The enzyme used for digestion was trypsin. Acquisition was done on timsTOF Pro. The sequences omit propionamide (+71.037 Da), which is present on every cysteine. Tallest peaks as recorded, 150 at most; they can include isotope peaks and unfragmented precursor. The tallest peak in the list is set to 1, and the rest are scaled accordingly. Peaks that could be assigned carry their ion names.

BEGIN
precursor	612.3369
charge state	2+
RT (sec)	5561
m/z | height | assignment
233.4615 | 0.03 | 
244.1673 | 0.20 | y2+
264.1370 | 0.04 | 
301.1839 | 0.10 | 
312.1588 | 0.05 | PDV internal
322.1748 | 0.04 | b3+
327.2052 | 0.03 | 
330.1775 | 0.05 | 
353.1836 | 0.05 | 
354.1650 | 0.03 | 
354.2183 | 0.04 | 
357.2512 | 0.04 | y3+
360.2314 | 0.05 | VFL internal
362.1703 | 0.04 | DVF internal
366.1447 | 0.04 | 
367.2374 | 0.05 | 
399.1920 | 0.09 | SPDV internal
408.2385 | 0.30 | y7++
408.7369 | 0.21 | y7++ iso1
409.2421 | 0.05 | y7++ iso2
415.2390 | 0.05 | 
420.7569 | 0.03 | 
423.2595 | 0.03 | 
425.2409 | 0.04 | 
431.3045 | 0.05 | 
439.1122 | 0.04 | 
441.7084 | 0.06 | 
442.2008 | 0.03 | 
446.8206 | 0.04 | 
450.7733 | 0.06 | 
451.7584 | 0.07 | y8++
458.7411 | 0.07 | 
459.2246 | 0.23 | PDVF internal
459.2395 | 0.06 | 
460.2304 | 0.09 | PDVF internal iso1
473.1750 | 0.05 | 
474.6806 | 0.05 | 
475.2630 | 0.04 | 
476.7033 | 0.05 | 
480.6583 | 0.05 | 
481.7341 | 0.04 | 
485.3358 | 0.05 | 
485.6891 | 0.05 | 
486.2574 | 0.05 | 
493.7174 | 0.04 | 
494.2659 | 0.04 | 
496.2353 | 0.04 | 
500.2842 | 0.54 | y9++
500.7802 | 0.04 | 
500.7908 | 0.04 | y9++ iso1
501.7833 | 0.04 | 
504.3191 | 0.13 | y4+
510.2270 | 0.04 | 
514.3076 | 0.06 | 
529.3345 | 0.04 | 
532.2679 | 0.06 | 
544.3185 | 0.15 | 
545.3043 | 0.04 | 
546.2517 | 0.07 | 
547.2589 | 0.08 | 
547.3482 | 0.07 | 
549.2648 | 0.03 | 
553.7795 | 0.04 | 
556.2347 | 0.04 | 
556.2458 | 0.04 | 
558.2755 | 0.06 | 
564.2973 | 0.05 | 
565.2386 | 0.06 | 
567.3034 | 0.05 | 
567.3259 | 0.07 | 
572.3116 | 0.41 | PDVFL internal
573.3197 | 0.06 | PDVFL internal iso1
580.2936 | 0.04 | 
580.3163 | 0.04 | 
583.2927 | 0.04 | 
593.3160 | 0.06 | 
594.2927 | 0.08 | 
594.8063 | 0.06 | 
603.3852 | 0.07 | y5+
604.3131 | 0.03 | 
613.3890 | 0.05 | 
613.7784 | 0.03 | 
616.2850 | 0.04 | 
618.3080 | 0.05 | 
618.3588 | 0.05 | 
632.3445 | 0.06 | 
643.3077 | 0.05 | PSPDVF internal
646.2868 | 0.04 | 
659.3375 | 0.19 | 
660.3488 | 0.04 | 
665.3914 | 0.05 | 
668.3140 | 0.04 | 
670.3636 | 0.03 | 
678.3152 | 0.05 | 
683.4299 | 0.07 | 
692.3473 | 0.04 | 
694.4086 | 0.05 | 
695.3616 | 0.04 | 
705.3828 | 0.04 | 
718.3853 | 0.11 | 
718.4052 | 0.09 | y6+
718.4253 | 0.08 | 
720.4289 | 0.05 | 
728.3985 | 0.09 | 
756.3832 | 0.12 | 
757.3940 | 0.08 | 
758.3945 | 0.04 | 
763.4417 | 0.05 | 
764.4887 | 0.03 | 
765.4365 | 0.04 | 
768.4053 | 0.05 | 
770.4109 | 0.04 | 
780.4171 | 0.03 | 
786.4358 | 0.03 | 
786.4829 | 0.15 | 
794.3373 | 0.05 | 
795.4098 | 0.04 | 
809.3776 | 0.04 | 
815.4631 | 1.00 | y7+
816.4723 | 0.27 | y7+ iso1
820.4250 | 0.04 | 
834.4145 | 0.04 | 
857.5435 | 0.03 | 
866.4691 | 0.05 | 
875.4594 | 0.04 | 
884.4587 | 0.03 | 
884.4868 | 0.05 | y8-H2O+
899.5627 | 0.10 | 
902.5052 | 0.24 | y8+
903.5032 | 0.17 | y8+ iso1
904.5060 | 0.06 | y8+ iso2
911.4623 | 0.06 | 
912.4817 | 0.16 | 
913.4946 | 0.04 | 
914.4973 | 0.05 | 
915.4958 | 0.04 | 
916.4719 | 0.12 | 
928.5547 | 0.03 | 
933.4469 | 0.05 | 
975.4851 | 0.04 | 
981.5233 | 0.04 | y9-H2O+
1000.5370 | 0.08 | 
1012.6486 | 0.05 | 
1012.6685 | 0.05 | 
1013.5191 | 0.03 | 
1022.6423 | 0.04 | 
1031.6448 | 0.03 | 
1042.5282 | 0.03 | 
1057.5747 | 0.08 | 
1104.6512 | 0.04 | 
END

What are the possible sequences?
(pyro)-QIPSPDVFLPK (99%)

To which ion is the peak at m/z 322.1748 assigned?
Ion: b3+. m/z: 322.1748. Corresponds to the first 3 residues (QIP), charge 1+.

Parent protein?
Plasma membrane calcium-transporting ATPase 4 (ATP2B4, P23634), residues 489 to 499.